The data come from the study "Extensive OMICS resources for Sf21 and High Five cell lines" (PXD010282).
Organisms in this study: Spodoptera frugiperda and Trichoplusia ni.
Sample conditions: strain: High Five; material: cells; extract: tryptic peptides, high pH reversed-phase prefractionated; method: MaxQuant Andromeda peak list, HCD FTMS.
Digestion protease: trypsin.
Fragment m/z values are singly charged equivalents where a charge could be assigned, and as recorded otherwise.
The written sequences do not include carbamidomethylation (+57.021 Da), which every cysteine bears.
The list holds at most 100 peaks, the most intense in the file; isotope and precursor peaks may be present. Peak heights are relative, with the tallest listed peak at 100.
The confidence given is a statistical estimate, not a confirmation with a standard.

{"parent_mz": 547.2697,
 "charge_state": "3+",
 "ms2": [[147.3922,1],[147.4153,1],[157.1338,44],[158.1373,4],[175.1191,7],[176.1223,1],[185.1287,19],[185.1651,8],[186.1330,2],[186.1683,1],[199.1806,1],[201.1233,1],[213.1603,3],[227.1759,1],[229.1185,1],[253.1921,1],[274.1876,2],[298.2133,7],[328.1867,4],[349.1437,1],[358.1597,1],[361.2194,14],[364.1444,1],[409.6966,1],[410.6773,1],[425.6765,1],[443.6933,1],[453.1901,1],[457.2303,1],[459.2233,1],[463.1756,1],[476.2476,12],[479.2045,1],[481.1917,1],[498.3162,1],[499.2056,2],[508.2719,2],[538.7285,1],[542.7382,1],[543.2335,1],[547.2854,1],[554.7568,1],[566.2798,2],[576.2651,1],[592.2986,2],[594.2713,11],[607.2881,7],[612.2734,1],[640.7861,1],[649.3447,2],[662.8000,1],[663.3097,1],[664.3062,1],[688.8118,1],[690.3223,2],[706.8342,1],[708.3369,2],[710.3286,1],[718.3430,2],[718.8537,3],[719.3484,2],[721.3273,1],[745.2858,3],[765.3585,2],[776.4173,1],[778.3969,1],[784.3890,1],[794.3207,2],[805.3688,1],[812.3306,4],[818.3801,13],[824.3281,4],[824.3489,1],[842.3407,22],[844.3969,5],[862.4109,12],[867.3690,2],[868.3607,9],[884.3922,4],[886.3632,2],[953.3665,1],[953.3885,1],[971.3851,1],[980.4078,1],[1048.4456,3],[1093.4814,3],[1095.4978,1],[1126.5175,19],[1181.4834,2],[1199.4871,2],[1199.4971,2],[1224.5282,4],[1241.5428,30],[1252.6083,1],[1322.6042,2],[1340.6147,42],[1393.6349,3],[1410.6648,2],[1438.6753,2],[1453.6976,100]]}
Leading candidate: AILVDLEPGTMDSVR with an aluminium ion in place of three protons (+23.958 Da); the site is not settled (probable, 90%)
Fragment ions:
y(1): 175.1191
y(2): 274.1876
y(3): 361.2194
y(4): 476.2476
y(5): 607.2881
y(6): 708.3369
y(7): 765.3585
y(8): 862.4109
b(2): 185.1287
b(3): 298.2133
b(7): 778.3969
y(4)-NH3: 459.2233
y(6)-H2O: 690.3223
y(8)-H2O: 844.3969
y(12)-H2O++: 662.8000
a(2): 157.1338
internal VD[Cation:Al]LE: 481.1917
a(2) isotope: 158.1373
y(1) isotope: 176.1223
b(2) isotope: 186.1330